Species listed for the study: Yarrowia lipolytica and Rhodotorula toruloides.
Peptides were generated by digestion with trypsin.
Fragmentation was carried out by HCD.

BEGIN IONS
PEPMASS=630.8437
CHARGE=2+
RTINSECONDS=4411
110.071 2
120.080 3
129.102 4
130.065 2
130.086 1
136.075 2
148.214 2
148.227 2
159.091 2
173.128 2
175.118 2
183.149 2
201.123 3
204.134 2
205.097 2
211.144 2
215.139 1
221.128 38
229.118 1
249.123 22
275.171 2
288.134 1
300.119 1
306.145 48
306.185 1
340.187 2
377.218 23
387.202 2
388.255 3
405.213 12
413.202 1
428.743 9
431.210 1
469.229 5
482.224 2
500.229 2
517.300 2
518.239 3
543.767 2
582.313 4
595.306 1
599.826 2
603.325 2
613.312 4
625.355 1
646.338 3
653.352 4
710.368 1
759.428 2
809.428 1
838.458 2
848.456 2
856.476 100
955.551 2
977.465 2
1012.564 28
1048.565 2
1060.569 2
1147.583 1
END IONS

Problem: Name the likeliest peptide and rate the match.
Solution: TFGVPLEELAGK (confidence 99%)

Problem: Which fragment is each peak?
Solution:
- 120.080: imm. F
- 129.102: y1-H2O
- 130.086: y1-NH3
- 183.149: PL-CO internal
- 204.134: y2
- 205.097: FG internal
- 211.144: PL internal
- 221.128: a2
- 249.123: b2
- 275.171: y3
- 288.134: b3-H2O
- 306.145: b3
- 340.187: PLE internal
- 377.218: a4
- 387.202: b4-H2O
- 388.255: y4
- 405.213: b4
- 428.743: y8^2
- 469.229: PLEE internal
- 517.300: y5
- 582.313: PLEEL internal
- 646.338: y6
- 653.352: PLEELA internal
- 759.428: y7
- 838.458: y8-H2O
- 856.476: y8
- 955.551: y9
- 1012.564: y10

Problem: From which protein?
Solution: BY PROTMAP: gi|472581766|gb|EMS19481.1| Rho GTPase-activating protein [Rhodosporidium toruloides NP11] gi|647402502|emb|CDR48735.1| RHTO0S20e00232g1_1 [Rhodosporidium toruloides] (FGENESH: predicted gene_15.6, A0A0K3CMI6, Rhodotorula toruloides), residues 271 to 282; number of other genes with the same peptide: 1.

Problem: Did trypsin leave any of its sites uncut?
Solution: Zero.